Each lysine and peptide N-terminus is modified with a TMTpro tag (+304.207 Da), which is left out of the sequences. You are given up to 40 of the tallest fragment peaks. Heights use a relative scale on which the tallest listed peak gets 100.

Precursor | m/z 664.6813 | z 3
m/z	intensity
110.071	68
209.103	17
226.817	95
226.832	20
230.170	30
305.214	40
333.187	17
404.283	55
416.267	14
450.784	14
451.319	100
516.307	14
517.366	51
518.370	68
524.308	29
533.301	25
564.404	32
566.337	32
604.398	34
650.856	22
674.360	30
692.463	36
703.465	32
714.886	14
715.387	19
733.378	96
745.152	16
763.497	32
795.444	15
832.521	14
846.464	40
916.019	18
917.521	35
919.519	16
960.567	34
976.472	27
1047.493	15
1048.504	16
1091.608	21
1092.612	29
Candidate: NNAELVAAEQSLDSAR
Estimated confidence: probable
Calculated monoisotopic mass: 1991.0244 Da; Matched intensity: 21%; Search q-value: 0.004; Protein: FusA/NodT family protein (Bd0707, Q6MPY1); Measured neutral mass: 1991.022 Da; Residues the ladder does not order: N1-N2, A3-E4, A8-D13, S14-R16
Peak labels: 305.214 intact tag, 333.187 y3, 533.301 b2, 733.378 b4, 846.464 b5, 976.472 y9, 1047.493 y10, 1048.504 y10 13C
Another precursor seems to contribute: VISVQEMHAQIK [z=3] - 451.319 y1, 517.366 b2, 564.404 y2, 604.398 b3, 692.463 y3, 703.465 b4, 763.497 y4, 960.567 b6, 1091.608 b7

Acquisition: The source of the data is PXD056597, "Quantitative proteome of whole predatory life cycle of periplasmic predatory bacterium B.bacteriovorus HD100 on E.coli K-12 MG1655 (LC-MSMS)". The specimen is from Bdellovibrio bacteriovorus HD100. Sample conditions: strain: HD100 and K-12 MG1655; material: cell pellet; genotype: wild type; medium: Ca/HEPES buffer. Digestion enzyme: trypsin. The peptides were measured on Orbitrap Fusion Lumos.